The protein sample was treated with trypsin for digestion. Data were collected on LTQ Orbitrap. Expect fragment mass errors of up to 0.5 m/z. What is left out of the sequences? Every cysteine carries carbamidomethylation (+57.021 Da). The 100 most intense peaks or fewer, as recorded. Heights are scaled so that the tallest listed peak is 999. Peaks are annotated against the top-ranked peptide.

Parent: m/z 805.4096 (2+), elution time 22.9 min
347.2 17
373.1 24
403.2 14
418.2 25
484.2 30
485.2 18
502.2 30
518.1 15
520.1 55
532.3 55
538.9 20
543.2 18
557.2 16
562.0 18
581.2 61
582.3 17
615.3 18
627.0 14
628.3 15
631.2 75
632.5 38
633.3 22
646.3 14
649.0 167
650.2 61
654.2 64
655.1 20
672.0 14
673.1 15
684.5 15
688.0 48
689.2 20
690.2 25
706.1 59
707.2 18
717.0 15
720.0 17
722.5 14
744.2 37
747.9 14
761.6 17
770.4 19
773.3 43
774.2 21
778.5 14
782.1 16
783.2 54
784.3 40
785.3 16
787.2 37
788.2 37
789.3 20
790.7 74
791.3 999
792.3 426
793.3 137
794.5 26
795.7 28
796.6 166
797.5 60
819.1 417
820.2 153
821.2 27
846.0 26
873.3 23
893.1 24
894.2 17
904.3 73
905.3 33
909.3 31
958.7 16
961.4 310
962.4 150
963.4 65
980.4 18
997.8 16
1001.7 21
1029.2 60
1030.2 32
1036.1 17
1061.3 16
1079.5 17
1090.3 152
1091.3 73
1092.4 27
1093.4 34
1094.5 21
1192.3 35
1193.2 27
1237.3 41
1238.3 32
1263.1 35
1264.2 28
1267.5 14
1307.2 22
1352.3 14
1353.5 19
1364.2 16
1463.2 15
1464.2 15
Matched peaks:
581.2  y_5
791.3  y_7 +PI
904.3  y_8 +I
961.4  y_9 +G
1090.3  y_10 +E
373.1  b_4
520.1  b_5 +F
649.0  b_6 +E
706.1  b_7 +G
819.1  b_8 +I
1029.2  b_10 +PI
1192.3  b_11 +Y
773.3  y_7-H2O
631.2  b_6-H2O
688.0  b_7-H2O
582.3  y_5 iso1
650.2  b_6 iso1
707.2  b_7 iso1
792.3  y_7 iso1
820.2  b_8 iso1
905.3  y_8 iso1
962.4  y_9 iso1
1030.2  b_10 iso1
1091.3  y_10 iso1
1193.2  b_11 iso1
Peptide matches:
- AGEDFEGIPIYATVK (99%)
Precursor mass error: +0.7 ppm
Intensity explained: 63%
Bond coverage: 7 of 14
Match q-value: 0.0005
Protein match: Succinate--CoA ligase [ADP-forming] subunit alpha (sucD, A0A2N4TWI4)
Protein positions: 47-61
Observed mass: 1608.805 Da